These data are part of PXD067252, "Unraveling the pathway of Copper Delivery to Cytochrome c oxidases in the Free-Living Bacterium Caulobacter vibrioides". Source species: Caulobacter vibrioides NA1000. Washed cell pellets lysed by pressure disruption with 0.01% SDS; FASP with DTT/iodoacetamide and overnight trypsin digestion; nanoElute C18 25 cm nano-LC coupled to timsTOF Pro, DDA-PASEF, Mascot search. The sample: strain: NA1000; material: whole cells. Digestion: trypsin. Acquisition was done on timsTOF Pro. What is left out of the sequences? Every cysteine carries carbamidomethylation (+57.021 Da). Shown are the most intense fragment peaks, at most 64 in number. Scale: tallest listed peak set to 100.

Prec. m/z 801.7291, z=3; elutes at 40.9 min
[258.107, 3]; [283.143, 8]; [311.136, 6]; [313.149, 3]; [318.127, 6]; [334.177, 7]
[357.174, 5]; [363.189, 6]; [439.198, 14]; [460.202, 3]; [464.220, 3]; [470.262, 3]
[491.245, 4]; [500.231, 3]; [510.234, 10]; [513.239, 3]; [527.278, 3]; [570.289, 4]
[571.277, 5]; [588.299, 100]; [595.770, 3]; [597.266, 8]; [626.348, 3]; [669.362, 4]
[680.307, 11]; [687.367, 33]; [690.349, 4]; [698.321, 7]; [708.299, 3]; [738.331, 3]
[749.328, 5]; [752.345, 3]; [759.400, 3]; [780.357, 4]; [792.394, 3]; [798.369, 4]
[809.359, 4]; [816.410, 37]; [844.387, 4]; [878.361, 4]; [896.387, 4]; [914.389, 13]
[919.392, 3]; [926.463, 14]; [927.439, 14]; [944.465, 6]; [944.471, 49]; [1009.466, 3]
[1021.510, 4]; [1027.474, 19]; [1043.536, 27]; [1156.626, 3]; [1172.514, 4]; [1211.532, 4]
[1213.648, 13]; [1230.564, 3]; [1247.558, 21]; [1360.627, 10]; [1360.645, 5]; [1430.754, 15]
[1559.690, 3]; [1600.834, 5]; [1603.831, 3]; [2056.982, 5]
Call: FYQASTSELYGLVQEVPQSEK
Est. probability: 99%
Runners-up: none in contention
Modified residues: none | Molecular formula: C108H163N25O37 | Monoisotopic mass: 2402.1642 Da | Explained intensity: 80% | Bonds covered: 16 of 20 | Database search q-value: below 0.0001 | Species: Caulobacter vibrioides
Ions assigned:
| m/z | ion |
|---|---|
| 258.107 | internal QE |
| 283.143 | a2 |
| 311.136 | b2 |
| 313.149 | internal PQS |
| 318.127 | internal TSE |
| 334.177 | internal LYG |
| 357.174 | internal VQE |
| 363.189 | y3 |
| 439.198 | b3 |
| 464.220 | y8-NH3++ |
| 470.262 | internal LVQE |
| 491.245 | y4 |
| 510.234 | b4 |
| 570.289 | y5-H2O |
| 571.277 | y5-NH3 |
| 588.299 | y5 |
| 597.266 | b5 |
| 669.362 | y6-H2O |
| 680.307 | b6-H2O |
| 687.367 | y6 |
| 698.321 | b6 |
| 816.410 | y7 |
| 896.387 | b8-H2O |
| 914.389 | b8 |
| 926.463 | y8-H2O |
| 927.439 | y8-NH3 |
| 944.471 | y8 |
| 1009.466 | b9-H2O |
| 1027.474 | b9 |
| 1043.536 | y9 |
| 1156.626 | y10 |
| 1213.648 | y11 |
| 1247.558 | b11 |
| 1360.645 | b12 |
| 1600.834 | y14-H2O |